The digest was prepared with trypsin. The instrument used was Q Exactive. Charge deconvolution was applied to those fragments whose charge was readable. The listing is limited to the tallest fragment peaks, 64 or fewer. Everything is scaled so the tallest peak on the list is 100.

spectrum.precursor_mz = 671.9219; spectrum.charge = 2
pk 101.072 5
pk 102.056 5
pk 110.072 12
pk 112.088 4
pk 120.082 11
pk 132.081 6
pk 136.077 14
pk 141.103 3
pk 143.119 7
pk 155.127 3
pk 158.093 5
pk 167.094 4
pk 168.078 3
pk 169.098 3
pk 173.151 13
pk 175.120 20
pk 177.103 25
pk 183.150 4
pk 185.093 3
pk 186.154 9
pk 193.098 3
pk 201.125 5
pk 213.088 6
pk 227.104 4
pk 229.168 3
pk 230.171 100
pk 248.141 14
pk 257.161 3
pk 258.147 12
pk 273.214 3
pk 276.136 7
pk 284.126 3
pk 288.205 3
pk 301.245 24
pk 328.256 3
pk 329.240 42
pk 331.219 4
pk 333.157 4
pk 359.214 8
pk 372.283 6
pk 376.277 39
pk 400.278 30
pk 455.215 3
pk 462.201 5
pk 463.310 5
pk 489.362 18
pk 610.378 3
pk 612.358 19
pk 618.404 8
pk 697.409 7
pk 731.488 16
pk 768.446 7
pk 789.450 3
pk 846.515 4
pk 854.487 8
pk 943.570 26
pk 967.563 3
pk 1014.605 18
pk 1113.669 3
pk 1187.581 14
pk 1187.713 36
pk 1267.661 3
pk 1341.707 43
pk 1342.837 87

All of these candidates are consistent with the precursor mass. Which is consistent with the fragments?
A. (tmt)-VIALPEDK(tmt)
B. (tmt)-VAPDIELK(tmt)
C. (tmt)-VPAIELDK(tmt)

B, peptide (tmt)-VAPDIELK(tmt). b and y ion matches: 4 for A, 12 for B and 5 for C.

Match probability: 0.99
Ion assignments: {"immonium E": 102.056, "cleaved tag": 230.171, "int. APD": 284.126, "a1": 301.245, "b1": 329.240, "a2": 372.283, "y1": 376.277, "b2": 400.278, "int. PDIE": 455.215, "y2": 489.362, "b4": 612.358, "y3": 618.404, "y4": 731.488, "y5": 846.515, "b6": 854.487, "y6": 943.570, "b7": 967.563, "y7": 1014.605, "prec": 1342.837}